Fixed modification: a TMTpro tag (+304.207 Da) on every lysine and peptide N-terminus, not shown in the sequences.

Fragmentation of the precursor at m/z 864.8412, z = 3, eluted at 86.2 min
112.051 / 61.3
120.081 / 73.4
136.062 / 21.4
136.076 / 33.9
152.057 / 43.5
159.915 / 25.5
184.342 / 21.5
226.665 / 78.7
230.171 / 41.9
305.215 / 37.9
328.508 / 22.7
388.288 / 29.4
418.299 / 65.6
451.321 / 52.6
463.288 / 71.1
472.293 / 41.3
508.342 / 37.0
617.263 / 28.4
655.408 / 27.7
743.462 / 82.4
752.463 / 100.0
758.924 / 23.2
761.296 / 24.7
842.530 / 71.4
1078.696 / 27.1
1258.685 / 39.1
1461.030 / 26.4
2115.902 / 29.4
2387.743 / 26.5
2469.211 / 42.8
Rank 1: LPIDVTEGEVISLGLPFGK (prob. 90%)
Mods: only the fixed ones | Calculated monoisotopic mass: 2591.5071 Da | Error: -2.1 ppm | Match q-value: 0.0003 | Neutral mass: 2591.502 Da
Peak identities:
y1 +K: 451.321
y2 +G: 508.342
y3 +F: 655.408
y4 +P: 752.463
b1 +L: 418.299
b4 +PID: 743.462
b5 +V: 842.530
b9: 1258.685
immonium F: 120.081
tag ion: 305.215

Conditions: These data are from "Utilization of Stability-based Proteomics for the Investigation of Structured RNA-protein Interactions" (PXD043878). Species of origin: Homo sapiens. Conditions of this sample: strain: LNCaP; material: nuclear lysate. For digestion, trypsin was used. Which instrument and fragmentation? Orbitrap Exploris 480 and HCD.